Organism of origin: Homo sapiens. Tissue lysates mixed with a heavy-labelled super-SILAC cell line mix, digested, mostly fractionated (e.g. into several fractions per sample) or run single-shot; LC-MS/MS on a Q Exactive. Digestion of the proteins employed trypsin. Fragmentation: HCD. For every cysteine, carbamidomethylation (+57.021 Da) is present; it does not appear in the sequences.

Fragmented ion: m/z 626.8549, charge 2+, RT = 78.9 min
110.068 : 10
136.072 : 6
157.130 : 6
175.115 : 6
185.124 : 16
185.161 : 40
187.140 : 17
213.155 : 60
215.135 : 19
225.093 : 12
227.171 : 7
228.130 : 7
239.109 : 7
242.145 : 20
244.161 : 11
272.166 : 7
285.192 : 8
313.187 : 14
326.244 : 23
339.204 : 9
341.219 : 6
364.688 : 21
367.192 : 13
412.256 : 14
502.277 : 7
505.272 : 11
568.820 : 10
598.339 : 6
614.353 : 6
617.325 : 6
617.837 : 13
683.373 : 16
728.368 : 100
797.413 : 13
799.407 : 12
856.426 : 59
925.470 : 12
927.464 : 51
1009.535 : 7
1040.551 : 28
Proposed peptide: VLLAGAPQ[Deamidated]AQQR
Reliability: 0.80
Competing matches: VLLAGAPQAQQ[Deamidated]R 0.10; VLLAGAPQAQ[Deamidated]QR 0.10
Positional isomers that this scan does not fully resolve.
Protein match: Lysyl oxidase homolog 1 (LOXL1, Q08397) | Location: 75-86 | Species: Homo sapiens | Measured neutral mass: 1251.695 Da
Annotation, taking the likeliest candidate: 313.187 (internal LAGA), 326.244 (b(3)), 364.688 (y(6)(2+)), 502.277 (y(4)), 728.368 (y(6)), 799.407 (y(7)), 856.426 (y(8)), 927.464 (y(9)), 1040.551 (y(10))